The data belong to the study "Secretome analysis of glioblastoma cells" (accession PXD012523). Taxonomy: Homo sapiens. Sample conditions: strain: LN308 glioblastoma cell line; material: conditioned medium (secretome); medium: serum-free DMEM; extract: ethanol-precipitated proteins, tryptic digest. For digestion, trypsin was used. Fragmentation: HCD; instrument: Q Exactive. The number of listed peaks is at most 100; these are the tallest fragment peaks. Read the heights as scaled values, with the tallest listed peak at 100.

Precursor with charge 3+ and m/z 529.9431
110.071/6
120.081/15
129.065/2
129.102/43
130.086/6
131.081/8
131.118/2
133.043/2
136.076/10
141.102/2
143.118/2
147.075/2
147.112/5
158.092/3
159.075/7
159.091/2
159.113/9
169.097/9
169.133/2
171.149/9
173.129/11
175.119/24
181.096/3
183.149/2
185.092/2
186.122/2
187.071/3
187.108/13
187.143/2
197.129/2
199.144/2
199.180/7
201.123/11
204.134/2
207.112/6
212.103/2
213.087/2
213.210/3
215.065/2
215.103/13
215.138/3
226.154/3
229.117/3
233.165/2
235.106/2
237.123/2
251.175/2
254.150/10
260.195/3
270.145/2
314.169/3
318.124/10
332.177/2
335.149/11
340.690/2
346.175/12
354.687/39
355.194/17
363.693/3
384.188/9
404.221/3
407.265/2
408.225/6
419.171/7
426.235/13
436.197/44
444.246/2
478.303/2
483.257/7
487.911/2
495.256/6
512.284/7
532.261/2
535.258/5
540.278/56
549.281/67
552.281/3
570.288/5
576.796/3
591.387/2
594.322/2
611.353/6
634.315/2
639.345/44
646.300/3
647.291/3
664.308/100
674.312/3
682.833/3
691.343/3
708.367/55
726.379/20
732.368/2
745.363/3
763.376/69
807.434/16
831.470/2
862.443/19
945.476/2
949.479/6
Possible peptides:
* [Carbamidomethyl]-VPTANVSVVDLTC[Carbamidomethyl]R (confidence 0.75)
Neutral mass: 1586.807 Da
Fragment matches: a1 = 129.102; immonium C(cam) = 133.043; y1-NH3 = 158.092; internal-VS-CO = 159.113; internal-VS-H2O = 169.097; internal-VV-CO = 171.149; y1 = 175.119; internal-VS = 187.108; internal-LT-CO = 187.143; internal-LT-H2O = 197.129; internal-VV = 199.144; internal-DL-CO = 201.123; internal-VD = 215.103; internal-LT = 215.138; a2 = 226.154; internal-DL = 229.117; b2 = 254.150; internal-PTA = 270.145; internal-VVD = 314.169; y2-NH3 = 318.124; y2 = 335.149; b3 = 355.194; internal-PTAN = 384.188; b4-H2O = 408.225; y3-NH3 = 419.171; b4 = 426.235; y3 = 436.197; internal-PTANV = 483.257; a5 = 512.284; b5 = 540.278; y4 = 549.281; internal-PTANVS = 570.288; a6 = 611.353; b6 = 639.345; y5-H2O = 646.300; y5 = 664.308; b7-H2O = 708.367; b7 = 726.379; y6-H2O = 745.363; y6 = 763.376; b8-H2O = 807.434; y7 = 862.443; y8 = 949.479